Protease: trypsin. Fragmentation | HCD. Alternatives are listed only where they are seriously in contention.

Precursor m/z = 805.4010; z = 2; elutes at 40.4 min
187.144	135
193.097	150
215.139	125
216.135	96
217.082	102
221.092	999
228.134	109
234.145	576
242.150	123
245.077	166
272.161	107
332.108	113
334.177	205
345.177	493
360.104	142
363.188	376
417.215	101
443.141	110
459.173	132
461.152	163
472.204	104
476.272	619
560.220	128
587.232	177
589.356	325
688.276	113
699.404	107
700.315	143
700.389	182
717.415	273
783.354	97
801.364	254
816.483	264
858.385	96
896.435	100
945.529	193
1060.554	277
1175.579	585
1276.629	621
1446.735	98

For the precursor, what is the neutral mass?
With 1.00728 as the proton mass, (m/z − 1.00728) × 2 = 1608.787 Da.

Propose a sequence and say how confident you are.
YGLTDDEVQIIESK, probability 99%

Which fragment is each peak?
187.144,internal LT-CO
193.097,a2
215.139,internal LT
216.135,y2-H2O
217.082,internal TD
221.092,b2
228.134,internal VQ
234.145,y2
242.150,internal QI
245.077,internal DE
272.161,internal GLT
332.108,internal TDD
334.177,b3
345.177,y3-H2O
360.104,internal DDE
363.188,y3
417.215,b4-H2O
459.173,internal DDEV
461.152,internal TDDE
472.204,internal DEVQ
476.272,y4
589.356,y5
699.404,y6-H2O
700.389,y6-NH3
717.415,y6
816.483,y7
945.529,y8
1060.554,y9
1175.579,y10
1276.629,y11
1446.735,y13

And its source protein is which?
site-specific DNA-methyltransferase (adenine-specific) (CT1160, Q8KD94), residues 500 to 513.